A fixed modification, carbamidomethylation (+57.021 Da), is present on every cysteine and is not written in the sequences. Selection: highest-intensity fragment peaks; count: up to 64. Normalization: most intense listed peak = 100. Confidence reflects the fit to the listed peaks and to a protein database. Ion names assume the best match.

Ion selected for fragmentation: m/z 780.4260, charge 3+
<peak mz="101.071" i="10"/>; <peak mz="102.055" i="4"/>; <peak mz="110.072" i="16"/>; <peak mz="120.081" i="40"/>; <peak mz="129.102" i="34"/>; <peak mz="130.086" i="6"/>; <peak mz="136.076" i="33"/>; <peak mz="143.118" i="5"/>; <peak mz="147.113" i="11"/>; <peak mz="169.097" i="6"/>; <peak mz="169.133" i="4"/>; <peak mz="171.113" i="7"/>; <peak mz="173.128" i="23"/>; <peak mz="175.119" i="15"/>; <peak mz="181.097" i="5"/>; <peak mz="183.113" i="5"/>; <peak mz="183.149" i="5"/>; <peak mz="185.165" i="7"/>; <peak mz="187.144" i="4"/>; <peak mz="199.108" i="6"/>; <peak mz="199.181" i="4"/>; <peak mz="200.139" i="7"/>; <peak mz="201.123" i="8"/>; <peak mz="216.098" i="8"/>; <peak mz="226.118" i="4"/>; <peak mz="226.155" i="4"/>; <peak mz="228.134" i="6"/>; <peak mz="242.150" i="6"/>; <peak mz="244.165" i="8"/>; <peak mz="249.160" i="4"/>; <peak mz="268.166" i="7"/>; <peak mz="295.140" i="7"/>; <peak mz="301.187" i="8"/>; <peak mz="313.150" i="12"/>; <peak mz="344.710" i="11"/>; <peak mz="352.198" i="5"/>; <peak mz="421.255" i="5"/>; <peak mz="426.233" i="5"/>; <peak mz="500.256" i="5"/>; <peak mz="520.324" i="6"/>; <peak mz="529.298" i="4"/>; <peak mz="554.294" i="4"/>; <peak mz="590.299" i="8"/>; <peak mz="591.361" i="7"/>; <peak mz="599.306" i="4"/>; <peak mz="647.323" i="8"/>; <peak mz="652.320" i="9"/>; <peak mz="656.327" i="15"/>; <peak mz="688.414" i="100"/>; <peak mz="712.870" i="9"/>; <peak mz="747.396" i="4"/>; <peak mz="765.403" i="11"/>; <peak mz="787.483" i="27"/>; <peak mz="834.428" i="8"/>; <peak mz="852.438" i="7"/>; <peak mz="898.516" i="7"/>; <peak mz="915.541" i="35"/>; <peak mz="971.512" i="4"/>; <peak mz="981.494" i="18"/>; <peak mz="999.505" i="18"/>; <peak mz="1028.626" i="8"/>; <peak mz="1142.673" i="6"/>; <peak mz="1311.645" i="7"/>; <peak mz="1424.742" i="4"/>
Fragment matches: y6 688.414, imm F 120.081, y8 915.541, imm Y 136.076, y7 787.483, LS-28 internal 173.128, b8 999.505, b8-18 981.494, imm H 110.072, b11^2 656.327, y1 175.119, PTN internal 313.150, y6^2 344.710, b6 765.403, imm Q 101.071, b12^2 712.870, b5 652.320, b11-18^2 647.323, TN internal 216.098, b7-18 834.428, b10-18^2 590.299, LS internal 201.123, y9 1028.626, b11 1311.645, b7 852.438, VPA internal 268.166, NI-28 internal 200.139, PTN-18 internal 295.140, y5 591.361, y8-17 898.516, AV internal 171.113, y4 520.324, PT internal 199.108, PA internal 169.097, NI internal 228.134, y10 1142.673, IQ internal 242.150, LS-18 internal 183.113, PT-18 internal 181.097, b8^2 500.256, b3 352.198, PTNI internal 426.233, y3 421.255, AV-28 internal 143.118, b6-18 747.396, b10^2 599.306, a8 971.512, a2 187.144, PTNIQ internal 554.294, b12 1424.742
Hits:
- ITHYHLSFPTNIQVPAVVFR (99%)
Mods: none
Calculated monoisotopic mass: 2338.2586 Da
Precursor error: -1.0 ppm
Intensity explained: 85%
Backbone bonds with an ion: 14 of 19
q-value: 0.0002
Stretches of unproven order: I1-H3, Y4-H5, P9-T10, V18-F19

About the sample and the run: Peptides were produced with trypsin as the protease. Instrument for these spectra: Q Exactive HF-X.